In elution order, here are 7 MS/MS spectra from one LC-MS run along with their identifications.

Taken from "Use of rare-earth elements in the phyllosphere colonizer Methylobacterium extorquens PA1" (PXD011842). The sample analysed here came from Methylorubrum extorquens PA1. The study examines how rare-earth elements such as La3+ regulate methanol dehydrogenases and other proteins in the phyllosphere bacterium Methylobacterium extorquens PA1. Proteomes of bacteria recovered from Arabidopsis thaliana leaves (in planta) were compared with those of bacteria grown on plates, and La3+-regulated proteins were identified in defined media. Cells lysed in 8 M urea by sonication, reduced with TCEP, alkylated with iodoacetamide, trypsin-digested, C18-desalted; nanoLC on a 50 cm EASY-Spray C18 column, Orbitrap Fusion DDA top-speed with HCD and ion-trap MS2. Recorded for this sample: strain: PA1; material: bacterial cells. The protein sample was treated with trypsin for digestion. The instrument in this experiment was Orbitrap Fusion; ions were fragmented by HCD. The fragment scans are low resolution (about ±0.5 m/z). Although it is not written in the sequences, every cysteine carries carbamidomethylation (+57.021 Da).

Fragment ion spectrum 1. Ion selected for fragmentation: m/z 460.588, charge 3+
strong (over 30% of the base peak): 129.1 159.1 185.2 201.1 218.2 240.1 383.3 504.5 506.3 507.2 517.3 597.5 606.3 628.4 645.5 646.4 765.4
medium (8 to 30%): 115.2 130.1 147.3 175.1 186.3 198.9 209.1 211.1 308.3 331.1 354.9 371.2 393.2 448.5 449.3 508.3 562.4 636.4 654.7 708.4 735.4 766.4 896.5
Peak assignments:
* 218.2 = y2 +AK
* 331.1 = y3 +L
* 517.3 = y4 +W
* 645.5 = y5 +Q
* 308.3 = b3 +VAH
* 507.2 = b5 +AQ
* 606.3 = b6 +V
* 735.4 = b7 +E
* 129.1 = y1-18
* 201.1 = y2-17
* 159.1 = imm(W)
* 508.3 = b5+i
Sequence: VAHAQVEQWLAK, confident, 99%

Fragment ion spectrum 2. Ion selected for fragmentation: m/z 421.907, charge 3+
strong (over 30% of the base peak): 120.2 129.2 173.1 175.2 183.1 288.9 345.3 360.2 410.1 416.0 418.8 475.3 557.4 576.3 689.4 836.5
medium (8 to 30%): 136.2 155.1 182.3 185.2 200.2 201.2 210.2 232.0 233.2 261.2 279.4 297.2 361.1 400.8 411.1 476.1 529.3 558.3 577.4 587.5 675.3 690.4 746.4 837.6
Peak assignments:
* 175.2 = y1 +R
* 232.0 = y2 +G
* 360.2 = y3 +K
* 475.3 = y4 +D
* 576.3 = y5 +T
* 288.9 = y5^2
* 689.4 = y6 +L
* 836.5 = y7 +F
* 418.8 = y7^2
* 210.2 = b2-18
* 297.2 = b3-18
* 557.4 = b5-18
* 200.2 = a2
* 416.0 = prec-18^3
* 120.2 = imm(F)
* 476.1 = y4+i
* 577.4 = y5+i
* 837.6 = y7+i
Sequence: QVSIFLTDKGR, confident, 99%

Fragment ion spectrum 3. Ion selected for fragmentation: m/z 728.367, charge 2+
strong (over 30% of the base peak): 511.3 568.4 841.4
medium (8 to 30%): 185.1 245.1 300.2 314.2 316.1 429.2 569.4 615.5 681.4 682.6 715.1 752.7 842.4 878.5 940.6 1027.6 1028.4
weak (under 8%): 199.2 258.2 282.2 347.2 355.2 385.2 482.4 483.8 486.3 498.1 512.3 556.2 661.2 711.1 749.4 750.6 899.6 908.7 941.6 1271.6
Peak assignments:
* 511.3 = y5
* 568.4 = y6 +G
* 681.4 = y7 +I
* 841.4 = y8 +C
* 940.6 = y9 +V
* 1027.6 = y10 +S
* 1271.6 = y12 +DE
* 185.1 = b2 +LA
* 300.2 = b3 +D
* 429.2 = b4 +E
* 615.5 = b6 +SV
* 282.2 = b3-18
* 498.1 = b5-18
* 512.3 = y5+i
* 569.4 = y6+i
* 682.6 = y7+i
* 842.4 = y8+i
* 941.6 = y9+i
Sequence: LADESVCIGPPAAR, confident, 99%

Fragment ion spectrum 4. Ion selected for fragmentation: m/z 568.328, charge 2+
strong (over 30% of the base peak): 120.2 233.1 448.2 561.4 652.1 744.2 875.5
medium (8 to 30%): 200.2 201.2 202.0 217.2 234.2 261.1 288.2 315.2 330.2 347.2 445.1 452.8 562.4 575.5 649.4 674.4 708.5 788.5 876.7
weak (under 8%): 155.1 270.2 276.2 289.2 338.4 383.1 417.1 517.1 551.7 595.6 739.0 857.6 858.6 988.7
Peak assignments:
* 276.2 = y2 +TR
* 347.2 = y3 +A
* 448.2 = y4 +T
* 561.4 = y5 +I
* 674.4 = y6 +L
* 788.5 = y7 +N
* 875.5 = y8 +S
* 988.7 = y9 +L
* 261.1 = b2 +FL
* 575.5 = b5 +SNL
* 857.6 = y8-18
* 445.1 = b4-17
* 233.1 = a2
* 330.2 = b3-18 or y3-17
* 562.4 = y5+i
* 876.7 = y8+i
Sequence: FLSNLITATR, confident, 99%

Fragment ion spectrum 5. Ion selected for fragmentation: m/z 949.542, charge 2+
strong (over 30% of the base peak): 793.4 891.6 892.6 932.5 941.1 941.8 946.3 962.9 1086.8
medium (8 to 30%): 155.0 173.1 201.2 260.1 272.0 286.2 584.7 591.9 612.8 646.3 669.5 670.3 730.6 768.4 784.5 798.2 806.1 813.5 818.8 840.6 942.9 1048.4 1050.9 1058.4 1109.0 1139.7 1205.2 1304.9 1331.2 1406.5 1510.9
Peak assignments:
* 260.1 = y2 +IK
* 813.5 = y8
* 793.4 = y14^2
* 201.2 = b2 +EA
* 591.9 = b10^2
* 1510.9 = b14
* 840.6 = y15-18^2
* 173.1 = a2
* 286.2 = a3
Sequence: EAIPIRYELPVASAQIK, fairly confident, 90%

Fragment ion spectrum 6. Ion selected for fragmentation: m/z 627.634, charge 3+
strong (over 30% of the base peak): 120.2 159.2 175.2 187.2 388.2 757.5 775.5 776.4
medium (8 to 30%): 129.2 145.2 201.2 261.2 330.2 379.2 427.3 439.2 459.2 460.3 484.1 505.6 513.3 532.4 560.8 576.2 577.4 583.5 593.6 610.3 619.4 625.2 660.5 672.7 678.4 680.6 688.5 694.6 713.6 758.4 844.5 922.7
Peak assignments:
* 175.2 = y1 +R
* 577.4 = y5
* 678.4 = y6 +T
* 775.5 = y7 +P
* 187.2 = b2 +SV
* 688.5 = b13^2
* 660.5 = y6-18
* 159.2 = a2
* 388.2 = y7^2 or b7^2
* 757.5 = y7-18 or b7-18
* 120.2 = imm(F)
* 776.4 = y7+i
Sequence: SVEAEMQAEMPTAFIAR, fairly confident, 90%

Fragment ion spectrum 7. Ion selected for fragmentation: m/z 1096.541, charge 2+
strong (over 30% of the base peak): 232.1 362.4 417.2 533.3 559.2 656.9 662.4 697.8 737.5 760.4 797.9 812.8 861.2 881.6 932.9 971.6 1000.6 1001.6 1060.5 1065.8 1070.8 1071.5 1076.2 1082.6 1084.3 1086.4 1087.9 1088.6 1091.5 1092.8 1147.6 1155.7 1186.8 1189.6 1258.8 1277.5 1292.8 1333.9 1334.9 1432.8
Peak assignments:
* 232.1 = y2 +GR
* 533.3 = y5 +GLM
* 1000.6 = y9
* 1147.6 = y10 +F
* 1333.9 = y12 +GE
* 1432.8 = y13 +V
* 760.4 = b7
* 1087.9 = prec-18^2
* 1001.6 = y9+i
* 1334.9 = y12+i
Sequence: ADLVTEMVGEFPELQGLMGR, fairly confident, 90%